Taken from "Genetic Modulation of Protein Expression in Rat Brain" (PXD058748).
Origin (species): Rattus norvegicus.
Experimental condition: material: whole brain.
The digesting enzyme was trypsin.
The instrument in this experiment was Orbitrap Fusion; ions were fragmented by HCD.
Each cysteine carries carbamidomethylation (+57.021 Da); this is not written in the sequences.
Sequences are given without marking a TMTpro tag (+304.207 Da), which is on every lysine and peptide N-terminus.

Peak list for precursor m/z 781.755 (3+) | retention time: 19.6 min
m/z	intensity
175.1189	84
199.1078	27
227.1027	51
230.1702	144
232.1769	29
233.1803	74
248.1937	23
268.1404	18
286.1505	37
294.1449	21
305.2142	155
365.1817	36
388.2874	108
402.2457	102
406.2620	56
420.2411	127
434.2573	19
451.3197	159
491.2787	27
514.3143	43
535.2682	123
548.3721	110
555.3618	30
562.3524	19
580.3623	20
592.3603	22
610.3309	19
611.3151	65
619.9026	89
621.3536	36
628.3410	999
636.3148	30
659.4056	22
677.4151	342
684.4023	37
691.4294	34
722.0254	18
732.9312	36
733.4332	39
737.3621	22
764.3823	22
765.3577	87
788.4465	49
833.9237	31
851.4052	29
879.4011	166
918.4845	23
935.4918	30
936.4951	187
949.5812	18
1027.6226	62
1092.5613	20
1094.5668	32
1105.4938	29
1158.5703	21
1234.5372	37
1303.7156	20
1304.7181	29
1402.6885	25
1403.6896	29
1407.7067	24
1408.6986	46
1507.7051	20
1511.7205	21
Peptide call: DDTENPEEKPEK
Confidence: confident, 99%
Competing matches: n/a
Formula: C82[13C]21H166N18[15N]6O36 | Theoretical neutral mass: 2342.2423 Da | Bond coverage: 11 of 11 | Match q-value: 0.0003
Labelled peaks:
- y1, 451.3197
- y2, 580.3623
- y3, 677.4151
- y4^2, 555.3618
- y6^2, 684.4023
- y7^2, 732.9312
- b1, 420.2411
- b2, 535.2682
- b3, 636.3148
- b4, 765.3577
- b5, 879.4011
- b7, 1105.4938
- b8, 1234.5372
- b9^2, 833.9237
- y2-H2O, 562.3524
- y3-H2O, 659.4056
- a4, 737.3621
- a5, 851.4052
- internal PEEK, 788.4465
- intact tag, 305.2142
- y7^2+i, 733.4332
Apparently also in the isolation window: TGGTLSDPEVQR (2+), giving y1 175.1189, y3 402.2457, b4 621.3536, y5 628.3410, b7 936.4951, y11 1158.5703